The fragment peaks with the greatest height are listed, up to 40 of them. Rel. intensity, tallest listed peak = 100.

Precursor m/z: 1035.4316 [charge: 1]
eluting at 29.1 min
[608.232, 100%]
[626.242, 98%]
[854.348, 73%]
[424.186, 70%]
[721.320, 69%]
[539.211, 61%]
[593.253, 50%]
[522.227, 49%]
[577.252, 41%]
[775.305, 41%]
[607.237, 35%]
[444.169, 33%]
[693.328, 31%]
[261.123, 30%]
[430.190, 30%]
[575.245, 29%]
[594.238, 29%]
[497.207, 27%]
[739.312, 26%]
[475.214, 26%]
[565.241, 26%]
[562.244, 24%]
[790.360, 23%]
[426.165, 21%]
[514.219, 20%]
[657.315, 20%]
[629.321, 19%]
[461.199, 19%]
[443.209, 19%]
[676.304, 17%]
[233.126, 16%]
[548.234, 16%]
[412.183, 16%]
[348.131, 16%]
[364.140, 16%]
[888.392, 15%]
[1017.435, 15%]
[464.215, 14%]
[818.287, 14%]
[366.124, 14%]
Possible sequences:
1) M(+15.99)IYDSLDY (prob. 0.99)
PTMs: oxidation on M1 | Intensity explained: 53% | Bonds covered: 6 of 7 | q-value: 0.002
Marked peaks: 608.232: b5-H2O, 626.242: b5, 854.348: b7, 424.186: b3, 721.320: b6-H2O, 539.211: b4, 775.305: y6, 261.123: b2, 594.238: y5-H2O, 475.214: b4-CH4SO, 562.244: b5-CH4SO, 790.360: b7-CH4SO, 233.126: a2, 888.392: y7, 366.124: int YDS

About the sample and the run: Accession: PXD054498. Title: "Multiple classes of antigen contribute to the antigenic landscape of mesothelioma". Source species: Homo sapiens. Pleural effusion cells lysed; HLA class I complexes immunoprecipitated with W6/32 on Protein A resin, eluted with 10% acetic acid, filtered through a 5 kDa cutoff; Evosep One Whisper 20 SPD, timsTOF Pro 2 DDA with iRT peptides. Recorded for this sample: material: pleural effusion cells; clinical group: epithelioid malignant pleural mesothelioma; extract: HLA class I peptides (W6/32 immunoprecipitation). No digest: the peptides were measured without adding a protease. Instrument = Bruker Daltonics timsTOF series.